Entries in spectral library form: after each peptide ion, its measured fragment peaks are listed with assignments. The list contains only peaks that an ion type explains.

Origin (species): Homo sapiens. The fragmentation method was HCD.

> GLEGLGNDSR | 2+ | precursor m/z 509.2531
143.118	65	a2
169.061	3	internal EG-H2O
171.113	36	b2
175.120	6	y1
187.072	4	internal EG
228.135	2	internal GLG
262.152	48	y2
272.162	2	a3
282.146	10	b3-H2O
300.156	7	b3
331.168	2	y6++
339.167	11	b4-H2O
357.178	8	b4
359.167	2	y3-H2O
377.179	10	y3
452.254	3	b5-H2O
474.196	3	y4-NH3
491.222	13	y4
500.246	2	parent-H2O++
530.235	1	y5-H2O
531.218	8	y5-NH3
548.244	100	y5
643.318	3	y6-H2O
644.301	1	y6-NH3
661.328	17	y6
701.327	2	y7-NH3
718.350	67	y7
829.383	7	y8-H2O
847.393	27	y8
Confidence: 99%

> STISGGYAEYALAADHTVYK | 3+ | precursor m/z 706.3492
129.103	10	y1-H2O
136.077	28	imm. Y
143.082	18	internal AA
147.113	12	y1
161.093	23	a2
171.077	19	b2-H2O
189.088	63	b2
201.124	27	internal IS
284.162	52	b3-H2O
310.177	18	y2
315.167	28	internal ISGG
365.146	11	internal SGGY
626.328	7	y11++
647.357	24	y5
690.846	6	y12++
726.366	8	y13++
726.867	13	y13++ isotope
762.385	7	y6
833.418	31	y7
836.409	15	y15++
864.922	34	y16++
865.420	43	y16++ isotope
904.458	60	y8
908.437	100	y17++
964.979	30	y18++
1017.541	41	y9
1088.577	44	y10
1251.639	46	y11
1380.692	11	y12
1451.719	11	y13
Confidence: 99%